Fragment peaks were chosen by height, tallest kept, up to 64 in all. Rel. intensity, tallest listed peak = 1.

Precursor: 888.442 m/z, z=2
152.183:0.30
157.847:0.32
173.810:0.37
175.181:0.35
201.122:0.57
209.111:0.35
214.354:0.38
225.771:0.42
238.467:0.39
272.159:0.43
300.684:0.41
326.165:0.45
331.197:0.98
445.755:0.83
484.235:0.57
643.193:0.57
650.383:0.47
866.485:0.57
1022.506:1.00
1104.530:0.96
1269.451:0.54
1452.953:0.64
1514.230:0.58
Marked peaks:
y3	331.197
y11	1104.530
b2	201.122
b3	272.159
Match: TVAAETVNGSSNVNTPSK (tentative, 60%)
Precursor neutral mass: 1774.869 Da

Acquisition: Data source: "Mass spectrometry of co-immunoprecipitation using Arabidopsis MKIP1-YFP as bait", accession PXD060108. The sample was taken from Arabidopsis thaliana. Recorded for this sample: strain: Col-0; extract: anti-YFP co-immunoprecipitate. The proteins underwent trypsin digestion. The spectra were recorded on Q Exactive. Fragments with a clear isotope pattern were recalculated as singly charged ions.